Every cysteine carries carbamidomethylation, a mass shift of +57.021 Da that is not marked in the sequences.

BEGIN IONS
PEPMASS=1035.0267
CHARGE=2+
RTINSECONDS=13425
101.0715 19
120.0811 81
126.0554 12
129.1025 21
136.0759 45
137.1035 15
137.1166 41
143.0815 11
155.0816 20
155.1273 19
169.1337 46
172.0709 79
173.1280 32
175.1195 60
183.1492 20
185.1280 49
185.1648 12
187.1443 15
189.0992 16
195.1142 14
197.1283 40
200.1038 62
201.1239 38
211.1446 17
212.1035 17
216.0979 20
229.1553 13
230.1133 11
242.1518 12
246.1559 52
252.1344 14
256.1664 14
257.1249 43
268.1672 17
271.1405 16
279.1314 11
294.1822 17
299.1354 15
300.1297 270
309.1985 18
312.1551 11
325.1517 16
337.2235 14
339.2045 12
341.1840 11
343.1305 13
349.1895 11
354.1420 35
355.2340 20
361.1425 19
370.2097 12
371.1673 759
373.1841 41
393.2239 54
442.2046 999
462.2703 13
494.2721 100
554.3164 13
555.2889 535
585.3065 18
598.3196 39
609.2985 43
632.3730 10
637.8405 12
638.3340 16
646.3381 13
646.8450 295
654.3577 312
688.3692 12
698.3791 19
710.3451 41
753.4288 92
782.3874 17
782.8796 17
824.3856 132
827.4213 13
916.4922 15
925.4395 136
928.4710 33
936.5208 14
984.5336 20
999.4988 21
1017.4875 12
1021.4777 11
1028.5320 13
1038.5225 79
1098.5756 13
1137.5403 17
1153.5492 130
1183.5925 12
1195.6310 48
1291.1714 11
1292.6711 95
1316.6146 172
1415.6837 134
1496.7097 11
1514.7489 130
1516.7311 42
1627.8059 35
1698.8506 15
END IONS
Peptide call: (+43.01)-GAQAAIVVYDITNTDTFAR
Estimated confidence: 0.99
Modifications: carbamylation on the N-terminus | Precursor mass error: +7.9 ppm | Bonds covered: 17 of 18 | Neutral mass: 2068.039 Da
Peaks accounted for: 442.2046 [b5]; 371.1673 [b4]; 555.2889 [b6]; 654.3577 [b7]; 300.1297 [b3]; 1316.6146 [y11]; 925.4395 [y8]; 1415.6837 [y12]; 824.3856 [y7]; 1514.7489 [y13]; 1153.5492 [y10]; 494.2721 [y4]; 753.4288 [b8]; 120.0811 [imm. F]; 1038.5225 [y9]; 172.0709 [b2]; 200.1038 [internal-AQ]; 175.1195 [y1]; 393.2239 [y3]; 246.1559 [y2]; 185.1280 [internal-AI]; 136.0759 [imm. Y]; 609.2985 [y5]; 710.3451 [y6]; 354.1420 [b4-NH3]; 355.2340 [internal-AAIV]; 216.0979 [internal-TN]; 101.0715 [imm. Q]; 271.1405 [internal-AQA]; 1698.8506 [y15]; 916.4922 [b9]; 256.1664 [internal-AAI]; 143.0815 [internal-AA]

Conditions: Sample from Homo sapiens. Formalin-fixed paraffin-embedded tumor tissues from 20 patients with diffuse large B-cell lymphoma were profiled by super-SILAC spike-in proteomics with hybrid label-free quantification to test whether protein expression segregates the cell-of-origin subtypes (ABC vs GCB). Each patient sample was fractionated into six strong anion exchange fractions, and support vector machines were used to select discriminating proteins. Conditions of this sample: material: formalin-fixed paraffin-embedded tumor tissue; clinical group: diffuse large B-cell lymphoma; mixed: patient tumor and super-SILAC cell line standard; extract: tryptic peptides, strong anion exchange fractionation. The peptides come from proteins digested with trypsin. Fragmentation technique: HCD.